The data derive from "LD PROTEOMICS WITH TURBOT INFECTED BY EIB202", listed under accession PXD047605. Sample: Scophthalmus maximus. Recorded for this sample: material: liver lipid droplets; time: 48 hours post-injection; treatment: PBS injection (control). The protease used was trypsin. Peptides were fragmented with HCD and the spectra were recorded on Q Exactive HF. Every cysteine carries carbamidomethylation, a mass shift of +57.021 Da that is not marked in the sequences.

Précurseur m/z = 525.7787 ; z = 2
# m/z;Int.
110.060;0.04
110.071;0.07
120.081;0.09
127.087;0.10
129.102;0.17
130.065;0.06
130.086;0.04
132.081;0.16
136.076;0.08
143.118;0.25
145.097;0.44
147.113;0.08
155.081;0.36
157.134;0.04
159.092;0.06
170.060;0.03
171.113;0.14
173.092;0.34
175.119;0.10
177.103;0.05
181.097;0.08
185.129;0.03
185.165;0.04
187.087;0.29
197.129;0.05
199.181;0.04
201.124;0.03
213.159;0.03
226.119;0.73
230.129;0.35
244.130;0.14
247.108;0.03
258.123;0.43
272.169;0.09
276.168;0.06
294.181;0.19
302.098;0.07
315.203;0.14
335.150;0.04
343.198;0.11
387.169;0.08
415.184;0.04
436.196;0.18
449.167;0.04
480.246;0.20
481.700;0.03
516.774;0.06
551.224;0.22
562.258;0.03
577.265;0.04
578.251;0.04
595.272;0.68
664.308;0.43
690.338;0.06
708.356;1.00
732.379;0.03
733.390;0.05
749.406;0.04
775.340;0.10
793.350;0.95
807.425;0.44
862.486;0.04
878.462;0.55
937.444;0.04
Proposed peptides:
#1 ATAVLN(deam)GEFK (0.99)
Modified residues: deamidation on N6
Elemental formula: C47H75N11O16
Calculated mass: 1049.5393 Da
Explained intensity: 58%
Bonds covered: 7 of 9
Precursor neutral mass: 1049.543 Da
Residues the ladder does not order: A1-T2, G7-E8
Explained peaks:
147.113 y1
294.181 y2
480.246 y4
595.272 y5
708.356 y6
807.425 y7
878.462 y8
173.092 b2
244.130 b3
343.198 b4
129.102 y1-H2O
130.086 y1-NH3
577.265 y5-H2O
578.251 y5-NH3
155.081 b2-H2O
226.119 b3-H2O
145.097 a2
315.203 a4
516.774 p-H2O++
143.118 internal-AV-CO
171.113 internal-AV
185.165 internal-VL-CO
213.159 internal-VL
302.098 internal-N(deam)GE
415.184 internal-LN(deam)GE
449.167 internal-N(deam)GEF
120.081 imm. F